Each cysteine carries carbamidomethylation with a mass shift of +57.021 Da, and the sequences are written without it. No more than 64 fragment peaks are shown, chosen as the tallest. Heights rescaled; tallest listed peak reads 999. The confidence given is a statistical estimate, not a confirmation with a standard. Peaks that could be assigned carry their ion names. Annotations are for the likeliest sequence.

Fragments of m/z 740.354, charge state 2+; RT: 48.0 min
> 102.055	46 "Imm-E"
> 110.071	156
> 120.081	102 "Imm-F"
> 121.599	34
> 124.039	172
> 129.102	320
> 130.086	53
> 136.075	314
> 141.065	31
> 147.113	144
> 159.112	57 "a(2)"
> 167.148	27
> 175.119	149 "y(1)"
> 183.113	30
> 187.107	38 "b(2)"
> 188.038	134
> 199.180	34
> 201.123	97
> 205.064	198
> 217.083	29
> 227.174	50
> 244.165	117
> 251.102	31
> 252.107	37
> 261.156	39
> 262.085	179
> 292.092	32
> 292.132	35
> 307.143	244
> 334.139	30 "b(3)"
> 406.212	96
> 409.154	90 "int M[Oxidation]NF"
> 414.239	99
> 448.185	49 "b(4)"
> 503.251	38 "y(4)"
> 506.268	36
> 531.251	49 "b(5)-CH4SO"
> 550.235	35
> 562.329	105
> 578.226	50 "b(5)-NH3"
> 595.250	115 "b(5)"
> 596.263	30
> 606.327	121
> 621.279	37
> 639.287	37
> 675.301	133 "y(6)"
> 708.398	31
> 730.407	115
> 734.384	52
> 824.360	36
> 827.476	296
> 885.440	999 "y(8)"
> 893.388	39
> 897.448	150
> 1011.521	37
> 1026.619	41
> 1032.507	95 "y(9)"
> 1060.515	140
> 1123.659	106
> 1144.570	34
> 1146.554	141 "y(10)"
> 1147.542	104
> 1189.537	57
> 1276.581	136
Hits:
* SVM[Oxidation]NFPIGDQAER (fairly confident, 90%)
PTMs: oxidation on M3
Formula: C62H98N18O22S
Theoretical neutral mass: 1478.6824 Da
Matched intensity: 33%
Cleavages seen: 7 of 12
Likely co-fragmented peptide: GM[Oxidation]SEYYQSLVCK [z=2] - 147.113 is y(1); 205.064 is b(2); 307.143 is y(2); 406.212 is y(3); 606.327 is y(5); 734.384 is y(6); 897.448 is y(7); 1060.515 is y(8); 1276.581 is y(10)

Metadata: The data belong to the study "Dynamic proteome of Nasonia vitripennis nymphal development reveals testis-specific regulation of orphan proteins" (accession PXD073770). The sample was taken from Nasonia vitripennis. The protease used was trypsin. The data come from Q Exactive HF.